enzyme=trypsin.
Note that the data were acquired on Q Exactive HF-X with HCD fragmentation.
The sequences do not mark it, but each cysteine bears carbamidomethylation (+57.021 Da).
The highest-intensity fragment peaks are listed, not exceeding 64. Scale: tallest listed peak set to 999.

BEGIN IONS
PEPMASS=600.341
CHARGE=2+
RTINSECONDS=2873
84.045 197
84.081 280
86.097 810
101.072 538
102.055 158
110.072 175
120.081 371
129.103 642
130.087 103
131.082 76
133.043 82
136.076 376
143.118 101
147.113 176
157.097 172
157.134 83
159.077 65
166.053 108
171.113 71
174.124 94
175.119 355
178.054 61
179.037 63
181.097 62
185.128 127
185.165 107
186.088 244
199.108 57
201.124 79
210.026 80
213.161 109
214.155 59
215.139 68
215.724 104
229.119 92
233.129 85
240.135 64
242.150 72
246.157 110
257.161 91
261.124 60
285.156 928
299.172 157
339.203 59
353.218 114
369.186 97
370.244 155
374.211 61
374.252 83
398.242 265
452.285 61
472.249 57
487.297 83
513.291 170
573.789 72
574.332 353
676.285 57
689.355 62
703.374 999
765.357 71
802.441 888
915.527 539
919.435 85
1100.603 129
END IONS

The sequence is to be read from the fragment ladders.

The precursor at m/z 600.341, charge 2+, has a neutral mass of 1198.667 Da.

y ladder, read from the C-terminal end, beginning with water plus a proton (19.018):
y1 175.119: +156.101 = R
y2 246.157: +71.038 = A
y3 374.211: +128.054 = Q
y4 487.297: +113.086 = L/I
y5 574.332: +87.035 = S
y6 703.374: +129.042 = E
y7 802.441: +99.067 = V
y8 915.527: +113.086 = L/I
y10 1100.603: +185.076 = a gap (could be A + N, or G + Q, in either order)
Delta mass, final y ion to intact peptide (MH+): 99.07 = V

b series, N-terminal end first, starting from the mass of a proton (1.007):
b? 157.097: +156.090 = a gap (could be R, or G + V, in either order)
b? 285.156: +128.059 = Q
b? 398.242: +113.086 = L/I

b 157.097 plus y 1100.603 differs from the neutral mass plus two protons by 57.02 = G

Result: VGQLVESLQAR, 1198.667 Da (calculated). Caveat: nothing in these steps tells L from I.

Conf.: very strong
Fragment annotation: 175.119 y1 | 246.157 y2 | 374.211 y3 | 487.297 y4 | 574.332 y5 | 703.374 y6 | 802.441 y7 | 915.527 y8 | 1100.603 y10 | 157.097 b2 | 285.156 b3 | 398.242 b4 | 513.291 y9-H2O^2 | 129.103 a2 | 257.161 a3 | 370.244 a4 | 185.165 LV-CO internal | 186.088 GQ internal | 201.124 SL internal | 213.161 LV internal | 214.155 QL-CO internal | 229.119 VE internal | 242.150 QL internal | 299.172 GQL internal | 84.045 E-H2O immonium | 86.097 L/I immonium | 101.072 Q immonium | 102.055 E immonium